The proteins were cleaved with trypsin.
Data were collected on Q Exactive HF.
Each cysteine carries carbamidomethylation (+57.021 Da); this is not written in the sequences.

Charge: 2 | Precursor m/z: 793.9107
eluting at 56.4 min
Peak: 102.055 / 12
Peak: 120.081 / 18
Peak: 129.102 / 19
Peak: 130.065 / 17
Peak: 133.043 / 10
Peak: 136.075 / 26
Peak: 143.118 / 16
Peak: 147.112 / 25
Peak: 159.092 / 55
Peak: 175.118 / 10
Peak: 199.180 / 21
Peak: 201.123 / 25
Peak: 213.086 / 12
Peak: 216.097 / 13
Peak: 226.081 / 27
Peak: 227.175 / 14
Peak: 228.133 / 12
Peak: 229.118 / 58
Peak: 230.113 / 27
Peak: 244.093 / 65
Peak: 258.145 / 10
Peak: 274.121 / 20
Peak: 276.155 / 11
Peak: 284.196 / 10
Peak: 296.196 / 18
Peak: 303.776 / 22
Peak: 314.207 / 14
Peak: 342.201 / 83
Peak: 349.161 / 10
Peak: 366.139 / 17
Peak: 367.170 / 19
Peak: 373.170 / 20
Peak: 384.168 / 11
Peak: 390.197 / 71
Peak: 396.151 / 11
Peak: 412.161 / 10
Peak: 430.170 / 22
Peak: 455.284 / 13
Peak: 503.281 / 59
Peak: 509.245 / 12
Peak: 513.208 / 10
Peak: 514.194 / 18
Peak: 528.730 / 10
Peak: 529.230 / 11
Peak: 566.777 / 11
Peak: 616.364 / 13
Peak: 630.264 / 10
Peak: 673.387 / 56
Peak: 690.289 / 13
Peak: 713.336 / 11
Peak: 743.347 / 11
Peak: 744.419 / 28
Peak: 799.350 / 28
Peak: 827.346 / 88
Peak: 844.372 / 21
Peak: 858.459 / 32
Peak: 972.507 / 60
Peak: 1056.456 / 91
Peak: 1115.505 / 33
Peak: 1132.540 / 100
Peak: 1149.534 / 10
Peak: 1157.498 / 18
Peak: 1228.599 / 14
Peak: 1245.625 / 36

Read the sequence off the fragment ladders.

In neutral form, the 2+ precursor at m/z 793.9107 has a mass of 1585.807 Da.

y ladder, starting at 19.018 for water plus a proton, read from the C-terminus:
y1 147.112: +128.094 = K
y2 276.155: +129.043 = E
y3 390.197: +114.042 = N
y4 503.281: +113.084 = L/I
y5 616.364: +113.083 = L/I
y6 673.387: +57.023 = G
y7 744.419: +71.032 = A
y8 858.459: +114.040 = N
y9 972.507: +114.048 = N
y10 1132.540: +160.033 = C(+57.02)
y11 1245.625: +113.085 = L/I
The last y ion falls 341.19 short of MH+, which corresponds to a stretch that the mass alone does not identify

b ladder (N-terminus first), start = proton (1.007):
b2 229.118: +228.111 = a gap (could be D + L/I, or E + V, or M + P, in either order)
b3 342.201: +113.083 = L/I
b4 455.284: +113.083 = L/I

Putting the steps together: <gap 228.111>LLCNNAGLLNEK. This is not a full sequence. Read L as L or I.

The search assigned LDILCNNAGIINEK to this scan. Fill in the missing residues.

228.111 Da is LD, whose residues add up to 228.111.
Total: 1585.813 Da calculated, 1585.807 Da from the precursor.

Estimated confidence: 99%
Annotated peaks: 102.055 Imm-E; 129.102 y_1-H2O; 133.043 Imm-C(cam); 147.112 y_1; 199.180 internal IL-CO; 201.123 a_2; 216.097 internal NE-CO; 226.081 internal NE-H2O; 227.175 internal IL; 228.133 internal IN; 229.118 b_2; 244.093 internal NE; 258.145 y_2-H2O; 274.121 internal LC; 276.155 y_2; 284.196 internal GII; 314.207 a_3; 342.201 b_3; 373.170 y_3-NH3; 390.197 y_3; 455.284 b_4; 503.281 y_4; 566.777 y_10++; 616.364 y_5; 673.387 y_6; 744.419 y_7; 858.459 y_8; 972.507 y_9; 1115.505 y_10-NH3; 1132.540 y_10; 1228.599 y_11-NH3; 1245.625 y_11